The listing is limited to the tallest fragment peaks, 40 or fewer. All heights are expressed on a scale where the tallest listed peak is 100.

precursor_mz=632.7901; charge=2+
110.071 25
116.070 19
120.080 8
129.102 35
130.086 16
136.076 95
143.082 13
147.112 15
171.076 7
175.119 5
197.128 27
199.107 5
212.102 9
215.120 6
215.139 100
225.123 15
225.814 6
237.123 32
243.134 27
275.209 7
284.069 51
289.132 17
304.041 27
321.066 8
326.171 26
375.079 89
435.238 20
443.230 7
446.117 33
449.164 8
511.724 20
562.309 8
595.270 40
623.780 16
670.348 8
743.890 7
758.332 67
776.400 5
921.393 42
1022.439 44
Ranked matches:
#1 ELTYYC[Carbamidomethyl]C[Carbamidomethyl]KK, probability 0.99
Modifications: carbamidomethylation on C6 and carbamidomethylation on C7
Chemical formula: C55H85N13O17S2
Calculated mass: 1263.5628 Da
Share of listed intensity explained: 61%
Source protein: CD59 glycoprotein (CD59, P13987)
Measured neutral mass: 1263.566 Da
Residues the ladder does not order: E1-L2
Fragment annotation:
* 147.11 = y1
* 275.21 = y2
* 435.24 = y3
* 595.27 = y4
* 758.33 = y5
* 921.39 = y6
* 1022.44 = y7
* 511.72 = y7^2+
* 243.13 = b2
* 129.10 = y1-H2O
* 130.09 = y1-NH3
* 225.12 = b2-H2O
* 326.17 = b3-H2O
* 215.14 = a2
* 623.78 = precursor-H2O^2+
* 289.13 = int C[Carbamidomethyl]K
* 321.07 = int C[Carbamidomethyl]C[Carbamidomethyl]
* 449.16 = int C[Carbamidomethyl]C[Carbamidomethyl]K
* 136.08 = immonium Y

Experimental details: The sample originates from Homo sapiens. Fragmentation method: HCD.